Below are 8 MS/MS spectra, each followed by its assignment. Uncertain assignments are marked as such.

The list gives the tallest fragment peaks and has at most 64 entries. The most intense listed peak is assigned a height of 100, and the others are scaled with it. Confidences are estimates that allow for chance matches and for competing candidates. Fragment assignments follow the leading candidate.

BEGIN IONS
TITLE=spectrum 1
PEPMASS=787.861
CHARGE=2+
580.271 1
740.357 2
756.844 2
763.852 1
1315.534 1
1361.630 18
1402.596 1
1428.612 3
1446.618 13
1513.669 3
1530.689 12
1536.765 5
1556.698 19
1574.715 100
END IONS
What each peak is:
  1315.534 y11-NH3
  1428.612 b12
  1446.618 y12
  1574.715 precursor
Peptide call: KNQS[Phospho]GTM[Oxidation]FRPGQK
Conf.: very low, 30%
Alternatives: KNQSGT[Phospho]M[Oxidation]FRPGQK (very low, 10%)
The peaks do not settle the modification site.
Observed mass: 1573.707 Da

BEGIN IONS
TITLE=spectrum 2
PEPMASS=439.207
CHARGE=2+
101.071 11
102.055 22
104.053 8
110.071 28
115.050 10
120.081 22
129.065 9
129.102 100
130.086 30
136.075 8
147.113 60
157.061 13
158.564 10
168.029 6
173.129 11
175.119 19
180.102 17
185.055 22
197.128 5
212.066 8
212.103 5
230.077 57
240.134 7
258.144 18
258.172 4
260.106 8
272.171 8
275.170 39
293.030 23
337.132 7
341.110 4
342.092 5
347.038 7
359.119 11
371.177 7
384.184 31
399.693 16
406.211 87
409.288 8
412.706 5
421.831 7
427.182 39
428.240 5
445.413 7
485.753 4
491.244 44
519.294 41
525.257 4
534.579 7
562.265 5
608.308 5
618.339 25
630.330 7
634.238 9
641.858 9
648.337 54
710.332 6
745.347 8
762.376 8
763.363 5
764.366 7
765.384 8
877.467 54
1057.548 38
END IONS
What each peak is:
  101.071 Q immonium
  102.055 E immonium
  104.053 M immonium
  129.102 y1-H2O
  130.086 y1-NH3
  147.113 y1
  212.066 b2-H2O
  230.077 b2
  258.144 y2-NH3
  275.170 y2
  341.110 b3-H2O
  342.092 b3-NH3
  359.119 b3
  406.211 y3
  519.294 y4
  630.330 y5-H2O
  648.337 y5
  745.347 y6-H2O
  763.363 y6
Peptide call: NN[Deamidated]ELMQK
Conf.: medium, 70%
Alternatives: N[Deamidated]NELMQK (very low, 30%)
The peaks do not settle the modification site.
Observed mass: 876.399 Da

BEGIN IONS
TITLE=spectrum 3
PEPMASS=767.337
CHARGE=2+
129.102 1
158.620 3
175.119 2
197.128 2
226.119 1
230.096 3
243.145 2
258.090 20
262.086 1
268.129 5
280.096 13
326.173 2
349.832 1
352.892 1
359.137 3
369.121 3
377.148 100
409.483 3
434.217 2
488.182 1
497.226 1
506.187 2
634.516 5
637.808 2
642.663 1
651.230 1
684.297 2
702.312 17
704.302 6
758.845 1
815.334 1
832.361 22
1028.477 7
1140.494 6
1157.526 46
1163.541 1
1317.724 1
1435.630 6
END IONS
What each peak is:
  197.128 internal PV
  226.119 b2-NH3
  230.096 internal PC[Carbamidomethyl]-CO
  243.145 b2
  258.090 internal PC[Carbamidomethyl]
  262.086 y2-H2O
  280.096 y2
  326.173 internal PVE
  359.137 y3-H2O
  377.148 y3
  488.182 y4-H2O
  506.187 y4
  684.297 y6-H2O
  702.312 y6
  704.302 b6
  815.334 b8-NH3
  832.361 b8
  1028.477 b10
  1140.494 b11-NH3
  1157.526 b11
Peptide call: NKNTMN[Deamidated]GAPVEPC[Carbamidomethyl]T
Conf.: medium, 80%
Alternatives: NKN[Deamidated]TMNGAPVEPC[Carbamidomethyl]T (very low, 10%)
The peaks do not settle the modification site.
Observed mass: 1532.659 Da

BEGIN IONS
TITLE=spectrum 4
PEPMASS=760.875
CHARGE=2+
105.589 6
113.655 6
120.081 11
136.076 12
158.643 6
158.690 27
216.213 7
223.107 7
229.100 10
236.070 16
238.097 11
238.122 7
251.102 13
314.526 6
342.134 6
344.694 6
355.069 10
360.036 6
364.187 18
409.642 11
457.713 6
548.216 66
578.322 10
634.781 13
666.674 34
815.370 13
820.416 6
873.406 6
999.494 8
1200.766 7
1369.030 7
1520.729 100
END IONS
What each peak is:
  136.076 Y immonium
  223.107 a2
  236.070 y2
  251.102 b2
  364.187 b3
  548.216 y5
  578.322 b5
  815.370 y8
Peptide call: SYILTQGPLPNTC[Carbamidomethyl]G
Conf.: fairly high, 90%
Calculated monoisotopic mass: 1519.7341 Da
Observed mass: 1519.735 Da

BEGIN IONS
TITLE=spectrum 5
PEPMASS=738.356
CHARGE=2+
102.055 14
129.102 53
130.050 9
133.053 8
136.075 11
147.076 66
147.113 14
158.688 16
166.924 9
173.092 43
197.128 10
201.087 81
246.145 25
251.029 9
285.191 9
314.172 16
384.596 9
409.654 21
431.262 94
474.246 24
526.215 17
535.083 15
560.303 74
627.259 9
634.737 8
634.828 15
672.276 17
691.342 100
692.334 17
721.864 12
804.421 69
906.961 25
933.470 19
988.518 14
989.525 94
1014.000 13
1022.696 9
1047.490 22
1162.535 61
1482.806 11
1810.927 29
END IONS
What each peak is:
  102.055 E immonium
  130.050 y1-NH3
  147.076 y1
  173.092 a2
  201.087 b2
  246.145 y2
  285.191 internal GKV
  314.172 b3
  431.262 y4
  526.215 b5-NH3
  560.303 y5
  672.276 b6
  691.342 y6
  804.421 y7
  933.470 y8
  1162.535 y10
Peptide call: AELDNELMEGKVQ
Conf.: high, 99%
Calculated monoisotopic mass: 1474.6974 Da
Observed mass: 1474.697 Da

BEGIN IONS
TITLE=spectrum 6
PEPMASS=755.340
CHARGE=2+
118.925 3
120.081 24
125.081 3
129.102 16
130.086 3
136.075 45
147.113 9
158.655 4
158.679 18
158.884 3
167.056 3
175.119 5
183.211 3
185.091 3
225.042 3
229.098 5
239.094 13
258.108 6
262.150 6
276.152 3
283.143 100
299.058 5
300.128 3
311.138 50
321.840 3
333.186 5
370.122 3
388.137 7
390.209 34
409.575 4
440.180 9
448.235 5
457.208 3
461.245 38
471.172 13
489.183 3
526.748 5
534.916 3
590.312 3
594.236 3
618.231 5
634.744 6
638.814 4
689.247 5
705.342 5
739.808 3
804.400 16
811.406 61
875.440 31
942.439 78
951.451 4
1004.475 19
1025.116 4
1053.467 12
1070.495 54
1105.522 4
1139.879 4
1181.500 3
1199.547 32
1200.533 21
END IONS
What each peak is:
  120.081 F immonium
  136.075 Y immonium
  175.119 y1
  258.108 internal EQ
  262.150 y2
  283.143 a2
  311.138 b2
  333.186 y3
  390.209 y4
  440.180 b3
  461.245 y5
  526.748 y11-H2O 2+
  811.406 y9
  942.439 y10
  1053.467 y11-NH3
  1070.495 y11
  1199.547 y12
Peptide call: FYEQMN[Ammonia-loss]GPVAGASR
Conf.: medium, 70%
Observed mass: 1508.665 Da

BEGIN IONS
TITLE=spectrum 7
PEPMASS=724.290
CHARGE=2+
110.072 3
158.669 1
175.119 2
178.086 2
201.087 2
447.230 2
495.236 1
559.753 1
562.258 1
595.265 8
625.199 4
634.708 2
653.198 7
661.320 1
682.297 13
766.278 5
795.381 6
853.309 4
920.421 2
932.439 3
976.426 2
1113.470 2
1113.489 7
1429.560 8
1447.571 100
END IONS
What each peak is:
  110.072 H immonium
  175.119 y1
  495.236 y8 2+
  559.753 y9 2+
  595.265 y4
  625.199 a6
  653.198 b6
  682.297 y5
  766.278 b7
  795.381 y6
  853.309 b8
  932.439 y7
  1447.571 precursor
Peptide call: C[Pyro-carbamidomethyl]GEEGHLSPYC[Carbamidomethyl]R
Conf.: medium, 70%
Observed mass: 1446.565 Da

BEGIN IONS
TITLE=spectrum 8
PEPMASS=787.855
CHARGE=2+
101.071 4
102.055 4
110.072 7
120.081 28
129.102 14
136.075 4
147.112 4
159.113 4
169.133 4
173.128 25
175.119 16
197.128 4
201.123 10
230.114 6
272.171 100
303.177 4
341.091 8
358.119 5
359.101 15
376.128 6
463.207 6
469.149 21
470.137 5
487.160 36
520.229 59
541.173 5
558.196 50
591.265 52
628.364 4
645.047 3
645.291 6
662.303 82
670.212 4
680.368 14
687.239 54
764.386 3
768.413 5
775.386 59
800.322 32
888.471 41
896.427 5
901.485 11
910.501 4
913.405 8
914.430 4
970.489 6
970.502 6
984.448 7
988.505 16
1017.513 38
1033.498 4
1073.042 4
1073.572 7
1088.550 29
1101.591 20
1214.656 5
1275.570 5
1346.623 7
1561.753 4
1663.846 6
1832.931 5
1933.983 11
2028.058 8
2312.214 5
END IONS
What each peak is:
  101.071 Q immonium
  102.055 E immonium
  175.119 y1
  303.177 y2
  358.119 b3-H2O
  359.101 b3-NH3
  376.128 b3
  463.207 y3
  469.149 b4-H2O
  470.137 b4-NH3
  487.160 b4
  520.229 y4
  541.173 b5-NH3
  558.196 b5
  591.265 y5
  662.303 y6
  670.212 b6-NH3
  687.239 b6
  775.386 y7
  800.322 b7
  888.471 y8
  913.405 b8
  984.448 b9
  1017.513 y9
  1088.550 y10
Peptide call: C[Carbamidomethyl]NTQ[Ammonia-loss]AELLAAGC[Carbamidomethyl]QR
Conf.: medium, 65%
Alternatives: C[Carbamidomethyl]N[Ammonia-loss]TQAELLAAGC[Carbamidomethyl]QR (very low, 10%)
The peaks do not settle the modification site.
Observed mass: 1573.695 Da

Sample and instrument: Sample origin: Homo sapiens. Proteins were digested with trypsin. The instrument was Q Exactive Plus. Processing: isotope clusters collapsed and converted to charge 1; other peaks left as measured.